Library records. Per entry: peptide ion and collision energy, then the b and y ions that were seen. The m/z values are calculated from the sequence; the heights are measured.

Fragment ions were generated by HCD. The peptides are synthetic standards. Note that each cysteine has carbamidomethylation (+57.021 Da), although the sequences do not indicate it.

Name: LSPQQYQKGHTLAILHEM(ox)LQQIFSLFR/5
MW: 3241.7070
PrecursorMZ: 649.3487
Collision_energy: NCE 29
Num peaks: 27
175.1190 7 y1
201.1234 19 b2
218.1394 1 y3 2+
322.1874 7 y2
335.1896 7 y5 2+
435.2714 12 y3
522.3035 60 y4
554.2933 3 b5
584.2989 5 b10 2+
621.3380 5 y15 3+
634.8228 3 b11 2+
649.0145 10 b17 3+
649.8499 53 y10 2+
669.3719 100 y5
698.0263 6 b18 3+
726.8834 3 b13 2+
735.7210 14 b19 3+
757.4086 10 y19 3+
778.4072 34 b20 3+
782.4559 12 y6
800.1070 3 y20 3+
821.0934 25 b21 3+
910.5145 4 y7
1103.0779 3 b19 2+
1167.1072 4 b20 2+
1167.5906 7 b10
1231.1365 2 b21 2+

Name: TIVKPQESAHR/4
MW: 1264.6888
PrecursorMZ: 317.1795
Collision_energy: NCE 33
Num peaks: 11
156.5926 11 y2 2+
175.1190 100 y1
235.6271 9 y4 2+
312.1779 24 y2
383.2150 24 y3
412.7041 45 y7 2+
470.2470 64 y4
476.7516 15 y8 2+
599.2896 91 y5
727.3482 99 y6
824.4009 85 y7

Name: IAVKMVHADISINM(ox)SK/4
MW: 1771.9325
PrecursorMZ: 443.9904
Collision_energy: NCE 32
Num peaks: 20
147.1128 19 y1
185.1284 42 b2
234.1448 14 y2
248.1152 1 y4 2+
284.1969 4 b3
381.1802 13 y3
390.2335 10 b7 2+
425.7520 8 b8 2+
483.2655 100 b9 2+
495.2232 62 y4
539.8075 12 b10 2+
543.3323 3 b5
583.3235 18 b11 2+
608.3073 11 y5
642.4008 3 b6
695.3392 2 y6
745.3787 1 y13 2+
779.4597 4 b7
850.4968 1 b8
965.5237 6 b9

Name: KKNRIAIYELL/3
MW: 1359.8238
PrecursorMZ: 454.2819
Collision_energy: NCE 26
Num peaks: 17
129.1022 4 b2 2+
132.1019 40 y1
245.1860 8 y2
257.1972 1 b2
320.7163 1 b5 2+
356.2348 1 b6 2+
371.2401 1 b3
412.7769 8 b7 2+
494.3085 18 b8 2+
527.3412 1 b4
558.8298 100 b9 2+
615.3719 54 b10 2+
640.4253 1 b5
711.4624 1 b6
824.5465 3 b7
987.6098 1 b8
1116.6523 5 b9

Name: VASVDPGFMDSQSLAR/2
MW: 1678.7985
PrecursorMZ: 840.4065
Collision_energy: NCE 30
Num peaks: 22
171.1128 25 b2
175.1190 6 y1
246.1561 4 y2
258.1448 24 b3
359.2401 2 y3
446.2722 6 y4
454.2187 7 y8 2+
472.2402 10 b5
569.2930 1 b6
574.3307 3 y5
604.7900 39 y11 2+
626.3144 1 b7
661.3628 27 y6
773.3828 2 b8
776.3897 19 y7
907.4302 25 y8
1054.4987 11 y9
1111.5200 16 y10
1208.5729 100 y11
1323.5997 18 y12
1422.6682 2 y13
1509.7002 2 y14

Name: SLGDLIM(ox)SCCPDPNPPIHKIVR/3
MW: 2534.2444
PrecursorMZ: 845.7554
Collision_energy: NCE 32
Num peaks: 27
175.1190 16 y1
201.1234 31 b2
258.1448 9 b3
274.1874 5 y2
373.1718 36 b4
387.2714 10 y3
431.7847 15 y7 2+
480.3111 100 y8 2+
486.2558 21 b5
515.3664 11 y4
537.3326 5 y9 2+
585.8589 53 y10 2+
599.3399 6 b6
652.4253 13 y5
691.8988 18 y12 2+
765.5094 6 y6
771.9141 11 y13 2+
851.9294 13 y14 2+
862.5621 30 y7
895.4454 28 y15 2+
959.6149 84 y8
968.9631 36 y16 2+
1025.5051 16 y17 2+
1082.0472 9 y18 2+
1168.0714 15 y20 2+
1170.7106 78 y10
1382.7903 19 y12

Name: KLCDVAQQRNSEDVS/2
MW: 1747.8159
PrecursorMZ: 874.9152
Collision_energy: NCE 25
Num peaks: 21
242.1863 3 b2
402.2169 3 b3
517.2439 15 b4
616.3123 7 b5
650.8250 5 b11 2+
687.3494 4 b6
715.3463 14 b12 2+
754.3257 2 y13 2+
772.8597 74 b13 2+
806.3639 3 y7
810.8677 6 y14 2+
815.4080 4 b7
822.3939 100 b14 2+
934.4225 5 y8
943.4666 2 b8
1062.4811 4 y9
1099.5677 1 b9
1133.5182 8 y10
1232.5865 7 y11
1347.6135 1 y12
1507.6442 1 y13

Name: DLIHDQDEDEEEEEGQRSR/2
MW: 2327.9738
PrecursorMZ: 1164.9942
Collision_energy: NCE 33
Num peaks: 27
175.1190 14 y1
229.1183 4 b2
262.1510 14 y2
479.2613 22 b4
594.2882 43 b5
603.3322 37 y5
624.7762 9 y10 2+
722.3468 13 b6
732.3748 20 y6
746.8110 17 y12 2+
837.3737 50 b7
861.4173 13 y7
868.3537 100 y14 2+
925.8672 20 y15 2+
966.4163 14 b8
990.4599 9 y8
994.3967 28 y16 2+
1050.9387 11 y17 2+
1081.4432 48 b9
1107.4807 95 y18 2+
1119.5026 12 y9
1210.4858 4 b10
1248.5450 52 y10
1339.5284 8 b11
1363.5720 4 y11
1468.5710 4 b12
1492.6146 15 y12

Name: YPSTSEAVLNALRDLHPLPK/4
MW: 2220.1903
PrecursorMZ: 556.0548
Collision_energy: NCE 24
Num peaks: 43
147.1128 5 y1
227.6548 11 y4 2+
244.1656 24 y2
261.1234 25 b2
296.1843 3 y5 2+
348.1554 5 b3
352.7263 59 y6 2+
387.2364 1 y10 3+
425.2507 6 y11 3+
449.2031 3 b4
454.3024 37 y4
462.9454 19 y12 3+
488.2903 9 y8 2+
495.9682 12 y13 3+
519.6472 11 y14 3+
536.2351 2 b5
544.8324 8 y9 2+
562.6614 2 y15 3+
580.3510 10 y10 2+
589.9724 24 b16 3+
591.3613 3 y5
591.6721 12 y16 3+
625.3547 7 y17 3+
637.3724 61 y11 2+
654.3654 53 y18 3+
660.0179 8 b18 3+
665.2777 13 b6
686.7162 100 y19 3+
692.3688 3 b19 3+
693.9144 75 y12 2+
704.4454 2 y6
736.3148 29 b7
743.4487 27 y13 2+
759.3834 54 b14 2+
778.9672 22 y14 2+
815.9254 7 b15 2+
835.3832 21 b8
843.4885 10 y15 2+
884.4548 5 b16 2+
887.0045 23 y16 2+
937.5283 5 y17 2+
948.4673 2 b9
981.0444 3 y18 2+

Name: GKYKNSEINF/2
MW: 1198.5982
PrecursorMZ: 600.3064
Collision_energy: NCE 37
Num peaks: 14
166.0863 86 y1
186.1237 63 b2
280.1292 54 y2
349.1870 29 b3
404.2034 9 b7 2+
460.7455 10 b8 2+
477.2820 22 b4
591.3250 12 b5
678.3569 11 b6
807.3995 100 b7
851.4258 8 y7
920.4836 46 b8
1014.4891 13 y8
1034.5265 19 b9

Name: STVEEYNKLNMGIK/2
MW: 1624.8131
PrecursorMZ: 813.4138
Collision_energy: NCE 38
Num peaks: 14
147.1128 86 y1
189.0870 100 b2
260.1969 16 y2
288.1554 12 b3
317.2183 32 y3
417.1980 19 b4
448.2588 37 y4
562.3018 59 y5
675.3858 51 y6
803.4808 44 y7
917.5237 54 y8
1080.5870 44 y9
1209.6296 28 y10
1338.6722 32 y11

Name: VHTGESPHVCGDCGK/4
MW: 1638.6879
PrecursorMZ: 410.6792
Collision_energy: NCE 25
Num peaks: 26
147.1128 7 y1
182.5861 3 y3 2+
204.1343 16 y2
237.1346 42 b2
262.6268 15 b5 2+
306.1428 3 b6 2+
338.1823 6 b3
343.8129 6 y9 3+
348.6256 3 y6 2+
364.1649 56 y3
372.8235 3 y10 3+
395.2037 19 b4
423.1987 11 b8 2+
466.6893 56 y8 2+
472.7329 8 b9 2+
479.1919 16 y4
515.2157 100 y9 2+
524.2463 45 b5
536.2133 24 y5
552.7482 8 b10 2+
558.7317 34 y10 2+
581.2589 16 b11 2+
638.7724 6 b12 2+
696.2440 16 y6
795.3124 19 y7
932.3713 2 y8